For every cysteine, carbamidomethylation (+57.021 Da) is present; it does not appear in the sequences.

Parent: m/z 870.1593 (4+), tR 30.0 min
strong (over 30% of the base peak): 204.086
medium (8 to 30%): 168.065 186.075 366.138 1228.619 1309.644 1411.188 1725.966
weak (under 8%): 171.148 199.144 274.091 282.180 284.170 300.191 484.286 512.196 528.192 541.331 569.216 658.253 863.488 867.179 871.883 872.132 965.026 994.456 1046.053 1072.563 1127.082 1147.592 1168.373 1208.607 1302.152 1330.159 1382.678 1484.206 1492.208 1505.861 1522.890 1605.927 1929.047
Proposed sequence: VVTVAALGTNISIHK with an N-glycan of about 1955 Da, composition not settled
Match confidence: very likely, 90%
Assigned peaks:
- 168.065: ox HexNAc-2H2O
- 171.148: a2+
- 186.075: ox HexNAc-H2O
- 199.144: b2+
- 204.086: ox HexNAc
- 274.091: ox NeuAc-H2O
- 282.180: b3-H2O+
- 284.170: y2+
- 300.191: b3+
- 366.138: ox HexHexNAc
- 484.286: y4+
- 528.192: ox Hex2HexNAc
- 541.331: b6+
- 863.488: Y1++
- 965.026: Y2++
- 1046.053: Y3++
- 1127.082: Y4++
- 1522.890: Y0+
- 1725.966: Y1+
- 1929.047: Y2+

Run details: Proteins were subjected to digestion with trypsin. The data were collected using HCD fragmentation.